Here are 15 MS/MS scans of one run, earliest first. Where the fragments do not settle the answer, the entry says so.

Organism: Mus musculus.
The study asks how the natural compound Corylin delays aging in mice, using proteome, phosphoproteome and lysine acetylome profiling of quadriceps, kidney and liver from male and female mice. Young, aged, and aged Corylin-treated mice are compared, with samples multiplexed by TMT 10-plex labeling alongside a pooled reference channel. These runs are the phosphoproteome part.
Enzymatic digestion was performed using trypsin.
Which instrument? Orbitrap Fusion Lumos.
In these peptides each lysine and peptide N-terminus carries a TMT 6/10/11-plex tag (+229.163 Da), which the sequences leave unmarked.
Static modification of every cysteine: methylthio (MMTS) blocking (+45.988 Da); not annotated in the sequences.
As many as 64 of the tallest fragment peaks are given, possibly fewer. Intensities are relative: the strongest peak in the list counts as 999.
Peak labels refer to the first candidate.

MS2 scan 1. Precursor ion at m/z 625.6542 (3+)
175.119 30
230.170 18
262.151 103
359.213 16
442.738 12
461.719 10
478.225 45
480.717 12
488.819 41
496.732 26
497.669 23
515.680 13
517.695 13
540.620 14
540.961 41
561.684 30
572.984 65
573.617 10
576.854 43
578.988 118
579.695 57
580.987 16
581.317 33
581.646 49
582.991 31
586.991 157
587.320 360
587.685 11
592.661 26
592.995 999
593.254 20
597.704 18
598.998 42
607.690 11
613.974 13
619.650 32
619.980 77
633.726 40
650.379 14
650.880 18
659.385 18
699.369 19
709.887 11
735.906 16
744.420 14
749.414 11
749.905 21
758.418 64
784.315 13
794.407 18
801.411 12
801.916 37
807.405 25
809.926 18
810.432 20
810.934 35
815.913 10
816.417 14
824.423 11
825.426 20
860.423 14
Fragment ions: none
What it could be: unidentified

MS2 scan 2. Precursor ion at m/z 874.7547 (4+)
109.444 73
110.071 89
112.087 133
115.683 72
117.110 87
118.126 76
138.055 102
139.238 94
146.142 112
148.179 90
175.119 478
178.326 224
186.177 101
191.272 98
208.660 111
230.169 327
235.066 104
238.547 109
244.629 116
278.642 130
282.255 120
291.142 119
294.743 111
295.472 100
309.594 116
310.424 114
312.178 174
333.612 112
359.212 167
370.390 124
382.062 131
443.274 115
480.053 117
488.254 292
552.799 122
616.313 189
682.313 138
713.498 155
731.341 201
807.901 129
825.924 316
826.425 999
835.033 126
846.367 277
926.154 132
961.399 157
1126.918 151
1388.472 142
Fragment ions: none
What it could be: no confident match

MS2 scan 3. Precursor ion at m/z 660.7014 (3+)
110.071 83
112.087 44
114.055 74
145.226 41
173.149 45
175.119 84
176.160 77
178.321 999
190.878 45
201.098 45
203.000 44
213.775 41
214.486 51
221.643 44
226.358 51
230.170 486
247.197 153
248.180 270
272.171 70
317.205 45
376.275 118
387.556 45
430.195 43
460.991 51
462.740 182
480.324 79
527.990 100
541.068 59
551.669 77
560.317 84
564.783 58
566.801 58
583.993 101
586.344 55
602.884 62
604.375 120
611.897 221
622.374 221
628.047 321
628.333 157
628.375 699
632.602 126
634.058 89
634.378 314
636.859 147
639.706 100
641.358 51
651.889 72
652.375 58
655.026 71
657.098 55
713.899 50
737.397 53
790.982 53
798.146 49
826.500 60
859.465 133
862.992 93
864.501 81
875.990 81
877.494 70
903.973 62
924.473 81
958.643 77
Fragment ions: none
What it could be: unknown

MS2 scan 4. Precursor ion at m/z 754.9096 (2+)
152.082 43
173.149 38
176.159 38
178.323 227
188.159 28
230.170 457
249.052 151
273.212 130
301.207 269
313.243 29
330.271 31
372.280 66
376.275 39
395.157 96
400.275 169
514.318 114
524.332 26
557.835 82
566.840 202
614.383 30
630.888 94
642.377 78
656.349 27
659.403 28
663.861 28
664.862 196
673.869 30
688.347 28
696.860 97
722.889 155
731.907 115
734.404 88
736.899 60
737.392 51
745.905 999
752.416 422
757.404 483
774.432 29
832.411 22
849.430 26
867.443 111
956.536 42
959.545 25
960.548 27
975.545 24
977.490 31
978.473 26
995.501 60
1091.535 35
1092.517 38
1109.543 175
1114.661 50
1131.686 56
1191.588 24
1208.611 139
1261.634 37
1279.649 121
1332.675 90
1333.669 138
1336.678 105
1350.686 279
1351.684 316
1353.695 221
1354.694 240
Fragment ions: none
What it could be: no peptide assigned

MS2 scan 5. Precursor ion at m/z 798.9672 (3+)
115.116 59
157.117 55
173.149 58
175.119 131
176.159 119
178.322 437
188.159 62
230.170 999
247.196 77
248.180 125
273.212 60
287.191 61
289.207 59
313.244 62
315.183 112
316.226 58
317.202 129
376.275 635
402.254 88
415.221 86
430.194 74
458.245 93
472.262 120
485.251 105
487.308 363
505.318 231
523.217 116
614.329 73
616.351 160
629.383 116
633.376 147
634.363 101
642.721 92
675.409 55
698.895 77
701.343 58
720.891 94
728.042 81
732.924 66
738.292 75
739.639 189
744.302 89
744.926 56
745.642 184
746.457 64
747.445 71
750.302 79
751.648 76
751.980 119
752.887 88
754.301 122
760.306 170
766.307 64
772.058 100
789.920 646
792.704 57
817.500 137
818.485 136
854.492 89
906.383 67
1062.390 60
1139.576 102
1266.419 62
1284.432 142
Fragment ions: none
What it could be: no reliable match

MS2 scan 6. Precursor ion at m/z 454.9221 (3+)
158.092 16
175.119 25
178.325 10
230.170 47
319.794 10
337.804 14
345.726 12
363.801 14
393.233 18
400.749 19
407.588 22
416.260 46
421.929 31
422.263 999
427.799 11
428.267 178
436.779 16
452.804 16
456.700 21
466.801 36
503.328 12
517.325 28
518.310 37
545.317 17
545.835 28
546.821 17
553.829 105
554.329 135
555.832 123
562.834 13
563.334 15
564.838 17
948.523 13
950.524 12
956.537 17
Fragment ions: none
What it could be: no confident match

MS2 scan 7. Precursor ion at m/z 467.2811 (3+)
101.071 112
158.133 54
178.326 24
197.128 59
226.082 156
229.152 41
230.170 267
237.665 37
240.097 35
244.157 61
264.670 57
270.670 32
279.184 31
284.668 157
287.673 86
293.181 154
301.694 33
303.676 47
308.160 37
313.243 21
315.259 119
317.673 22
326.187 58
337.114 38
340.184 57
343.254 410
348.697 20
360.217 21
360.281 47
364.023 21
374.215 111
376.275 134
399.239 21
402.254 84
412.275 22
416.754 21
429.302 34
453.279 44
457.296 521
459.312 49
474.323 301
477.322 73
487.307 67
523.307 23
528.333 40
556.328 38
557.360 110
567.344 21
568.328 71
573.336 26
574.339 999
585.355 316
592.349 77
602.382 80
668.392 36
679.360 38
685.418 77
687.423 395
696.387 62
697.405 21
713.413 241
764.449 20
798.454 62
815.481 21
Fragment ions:
230.170,tag ion
244.157,y2-H2O(2+)
376.275,y1
399.239,y6-H2O(2+)
429.302,a2
457.296,b2
487.307,y2-H2O
528.333,b3
557.360,a4
567.344,b4-H2O
568.328,b4-NH3
585.355,b4
764.449,b6-NH3
798.454,y6-NH3
815.481,y6
What it could be: {"NLAGVPGGEK": "60%", "another sequence or form": "40%"}

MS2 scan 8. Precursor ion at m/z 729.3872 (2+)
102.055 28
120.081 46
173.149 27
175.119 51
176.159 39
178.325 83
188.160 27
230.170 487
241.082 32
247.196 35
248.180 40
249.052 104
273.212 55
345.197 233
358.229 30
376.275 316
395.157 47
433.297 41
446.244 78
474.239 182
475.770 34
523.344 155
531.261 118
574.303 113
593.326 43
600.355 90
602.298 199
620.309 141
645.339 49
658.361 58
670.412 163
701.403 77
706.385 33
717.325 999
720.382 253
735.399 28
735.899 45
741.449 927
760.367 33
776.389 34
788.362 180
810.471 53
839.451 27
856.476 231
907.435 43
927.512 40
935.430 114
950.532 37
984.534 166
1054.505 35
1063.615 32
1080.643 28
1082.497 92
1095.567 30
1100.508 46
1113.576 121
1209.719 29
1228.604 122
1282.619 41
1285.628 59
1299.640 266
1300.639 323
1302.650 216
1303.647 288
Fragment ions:
102.055,immonium E
120.081,immonium F
230.170,tag ion
345.197,b1
376.275,y1
446.244,a2
474.239,b2
523.344,y2
531.261,b3
720.382,parent-H2O(2+)
907.435,a6
927.512,y5
935.430,b6
984.534,y6
1054.505,a7
1082.497,b7
1095.567,y7-H2O
1113.576,y7
What it could be: {"DEGEFQFK": "20%", "DEGEFFQK": "15%", "another sequence or form": "65%"}

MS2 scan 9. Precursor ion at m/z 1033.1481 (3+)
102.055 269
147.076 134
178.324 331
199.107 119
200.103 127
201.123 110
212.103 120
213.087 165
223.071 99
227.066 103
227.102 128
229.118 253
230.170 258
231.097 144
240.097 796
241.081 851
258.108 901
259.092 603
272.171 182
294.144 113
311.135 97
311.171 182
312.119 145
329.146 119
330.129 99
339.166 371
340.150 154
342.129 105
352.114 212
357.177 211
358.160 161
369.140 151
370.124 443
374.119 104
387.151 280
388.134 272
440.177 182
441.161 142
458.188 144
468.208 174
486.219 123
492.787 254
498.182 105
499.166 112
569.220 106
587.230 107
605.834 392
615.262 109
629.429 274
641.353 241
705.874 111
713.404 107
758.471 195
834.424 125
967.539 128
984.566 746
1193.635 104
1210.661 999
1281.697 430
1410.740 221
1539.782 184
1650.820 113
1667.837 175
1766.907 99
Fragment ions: none
What it could be: no reliable match

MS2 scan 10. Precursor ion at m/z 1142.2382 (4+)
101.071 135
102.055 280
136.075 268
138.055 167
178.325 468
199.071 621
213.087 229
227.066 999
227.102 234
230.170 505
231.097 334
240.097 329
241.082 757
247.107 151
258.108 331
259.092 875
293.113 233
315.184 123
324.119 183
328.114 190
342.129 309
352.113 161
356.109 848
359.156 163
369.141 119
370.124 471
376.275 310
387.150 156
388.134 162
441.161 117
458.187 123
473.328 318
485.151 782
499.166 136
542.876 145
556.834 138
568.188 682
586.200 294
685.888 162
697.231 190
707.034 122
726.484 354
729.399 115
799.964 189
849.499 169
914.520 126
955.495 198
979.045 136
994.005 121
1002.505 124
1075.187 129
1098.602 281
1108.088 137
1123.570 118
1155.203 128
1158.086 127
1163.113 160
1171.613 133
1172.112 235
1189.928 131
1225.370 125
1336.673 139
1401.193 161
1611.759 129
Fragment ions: none
What it could be: not identified

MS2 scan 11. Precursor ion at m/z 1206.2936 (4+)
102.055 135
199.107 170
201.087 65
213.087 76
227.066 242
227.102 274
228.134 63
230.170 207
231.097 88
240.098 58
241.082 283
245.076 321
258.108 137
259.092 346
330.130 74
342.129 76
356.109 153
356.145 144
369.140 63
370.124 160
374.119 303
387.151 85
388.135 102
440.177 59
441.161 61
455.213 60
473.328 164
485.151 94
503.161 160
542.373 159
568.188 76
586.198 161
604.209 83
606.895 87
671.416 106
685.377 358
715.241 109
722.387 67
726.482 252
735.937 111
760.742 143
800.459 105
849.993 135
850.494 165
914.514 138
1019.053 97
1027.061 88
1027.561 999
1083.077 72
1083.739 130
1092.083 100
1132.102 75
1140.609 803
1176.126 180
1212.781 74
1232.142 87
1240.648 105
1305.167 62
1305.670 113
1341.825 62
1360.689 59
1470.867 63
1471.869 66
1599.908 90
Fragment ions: none
What it could be: no reliable match

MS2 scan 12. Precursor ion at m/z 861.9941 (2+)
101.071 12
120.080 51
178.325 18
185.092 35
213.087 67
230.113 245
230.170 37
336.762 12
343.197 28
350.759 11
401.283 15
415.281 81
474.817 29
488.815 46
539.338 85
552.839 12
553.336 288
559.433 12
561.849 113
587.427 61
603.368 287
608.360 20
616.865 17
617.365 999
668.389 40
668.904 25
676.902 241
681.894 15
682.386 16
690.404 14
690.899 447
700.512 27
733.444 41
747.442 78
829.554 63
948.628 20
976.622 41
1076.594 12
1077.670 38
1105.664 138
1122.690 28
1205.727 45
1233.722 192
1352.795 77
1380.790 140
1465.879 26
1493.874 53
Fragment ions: none
What it could be: not identified

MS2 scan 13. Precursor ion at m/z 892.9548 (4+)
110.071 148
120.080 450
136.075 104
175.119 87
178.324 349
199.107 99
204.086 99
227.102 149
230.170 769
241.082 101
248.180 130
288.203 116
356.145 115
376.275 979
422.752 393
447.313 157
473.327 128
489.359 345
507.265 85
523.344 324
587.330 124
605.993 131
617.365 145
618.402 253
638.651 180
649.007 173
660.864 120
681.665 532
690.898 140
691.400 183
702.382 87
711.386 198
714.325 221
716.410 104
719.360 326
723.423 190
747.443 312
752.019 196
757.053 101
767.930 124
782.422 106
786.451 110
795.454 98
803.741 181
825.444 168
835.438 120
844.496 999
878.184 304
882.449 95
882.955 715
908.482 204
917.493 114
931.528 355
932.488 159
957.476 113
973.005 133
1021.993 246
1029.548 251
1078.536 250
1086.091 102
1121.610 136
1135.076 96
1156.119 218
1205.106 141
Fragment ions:
136.075,immonium Y
230.170,tag ion
356.145,int. PEE
376.275,y1
422.752,y5(2+)
489.359,y2
618.402,y3
714.325,b13(3+)
747.443,y4
752.019,b14(3+)
835.438,b10-H3PO4(2+)
844.496,y5
931.528,y6
957.476,b12-H3PO4(2+)
1021.993,b13-H3PO4(2+)
1078.536,b14-H3PO4(2+)
1135.076,b15-H3PO4(2+)
What it could be: {"RGLSKY[Phospho]ES[Phospho]IDEDELLASLSPEELK": "45%", "RGLS[Phospho]KY[Phospho]ESIDEDELLASLSPEELK": "25%", "RGLS[Phospho]KYES[Phospho]IDEDELLASLSPEELK": "20%"}
Taxon: Mus musculus

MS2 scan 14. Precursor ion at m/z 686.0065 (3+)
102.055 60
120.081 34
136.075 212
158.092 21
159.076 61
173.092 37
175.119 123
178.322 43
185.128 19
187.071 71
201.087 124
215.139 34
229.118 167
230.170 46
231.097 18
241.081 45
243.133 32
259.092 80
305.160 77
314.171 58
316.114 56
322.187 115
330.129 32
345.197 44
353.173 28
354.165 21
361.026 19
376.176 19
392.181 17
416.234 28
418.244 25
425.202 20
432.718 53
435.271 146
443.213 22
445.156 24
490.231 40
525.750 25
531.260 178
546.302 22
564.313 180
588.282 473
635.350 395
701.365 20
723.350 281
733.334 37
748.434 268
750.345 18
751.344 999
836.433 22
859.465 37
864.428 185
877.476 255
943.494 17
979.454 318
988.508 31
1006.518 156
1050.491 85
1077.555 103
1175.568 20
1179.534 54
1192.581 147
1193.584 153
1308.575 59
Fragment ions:
102.055,immonium E
120.081,immonium F
136.075,immonium Y
158.092,y1-NH3
159.076,int. AD-CO
173.092,int. AE-CO
175.119,y1
185.128,int. LA
187.071,int. AD
201.087,int. AE
215.139,int. EL-CO
229.118,int. ID
230.170,tag ion
231.097,int. EE-CO
241.081,int. EE-H2O
243.133,int. EL
259.092,int. EE
305.160,y2-NH3
314.171,int. ELA
316.114,int. DAE
322.187,y2
330.129,int. AEE
392.181,int. YID
418.244,y3-NH3
435.271,y3
443.213,int. AEEL
445.156,int. DAEE
546.302,y4-H2O
564.313,y4
588.282,y10-NH3(2+)
635.350,y5
733.334,b5-NH3
748.434,y6
859.465,y7-H2O
877.476,y7
988.508,y8-H2O
1006.518,y8
1077.555,y9
1192.581,y10
1193.584,y10 M+1
What it could be: {"NADGYIDAEELAEIFR picked at isotope +1": "90%"}
Matched intensity: 61%

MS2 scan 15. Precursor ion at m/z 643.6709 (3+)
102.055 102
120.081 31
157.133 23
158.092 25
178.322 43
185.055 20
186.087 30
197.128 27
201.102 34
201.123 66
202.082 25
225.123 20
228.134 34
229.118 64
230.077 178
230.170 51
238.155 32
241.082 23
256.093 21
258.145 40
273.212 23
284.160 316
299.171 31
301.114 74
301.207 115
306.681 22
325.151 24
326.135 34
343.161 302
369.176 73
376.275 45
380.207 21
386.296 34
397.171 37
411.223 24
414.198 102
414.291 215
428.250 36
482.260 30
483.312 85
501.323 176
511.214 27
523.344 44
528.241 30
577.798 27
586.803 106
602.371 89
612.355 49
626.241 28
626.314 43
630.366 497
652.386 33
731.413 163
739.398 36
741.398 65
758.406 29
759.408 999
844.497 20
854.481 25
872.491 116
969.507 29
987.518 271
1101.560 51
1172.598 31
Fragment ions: none
What it could be: unassigned